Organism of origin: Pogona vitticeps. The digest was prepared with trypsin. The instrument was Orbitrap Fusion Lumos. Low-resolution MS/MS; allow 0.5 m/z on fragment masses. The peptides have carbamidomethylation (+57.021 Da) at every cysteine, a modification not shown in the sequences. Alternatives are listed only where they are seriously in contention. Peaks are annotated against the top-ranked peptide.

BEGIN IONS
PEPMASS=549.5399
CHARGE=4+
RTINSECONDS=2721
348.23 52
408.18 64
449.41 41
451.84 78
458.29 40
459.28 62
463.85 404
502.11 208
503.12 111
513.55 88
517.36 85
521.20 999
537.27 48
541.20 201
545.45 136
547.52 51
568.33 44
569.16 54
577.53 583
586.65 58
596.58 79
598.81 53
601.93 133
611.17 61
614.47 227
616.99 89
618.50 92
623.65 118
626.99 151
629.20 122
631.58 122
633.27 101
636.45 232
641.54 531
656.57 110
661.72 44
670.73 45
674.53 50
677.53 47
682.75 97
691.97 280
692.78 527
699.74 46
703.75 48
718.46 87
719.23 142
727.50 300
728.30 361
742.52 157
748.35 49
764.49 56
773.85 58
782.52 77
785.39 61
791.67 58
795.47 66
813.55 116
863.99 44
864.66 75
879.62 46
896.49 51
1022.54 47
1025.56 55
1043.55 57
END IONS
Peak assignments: 641.54 y10^2, 727.50 y12^2 +AT, 791.67 y13^2 +Q, 614.47 b5, 1043.55 b9, 541.20 b14^3, 718.46 y12-H2O^2, 513.55 b9-H2O^2, 618.50 b11-H2O^2, 691.97 y11^2 or b12^2, 742.52 b6 or b13^2, 813.55 y6 or b7, 545.45 p-H2O^4
Candidate: LHTVYQATELPETHRMLR - 99%
PTMs: none
Theoretical neutral mass: 2194.1317 Da
Cleavages seen: 5 of 17
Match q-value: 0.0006
Taxon: Pogona vitticeps
Stretches of unproven order: L1-Y5, A7-T8, L10-H14, R15-R18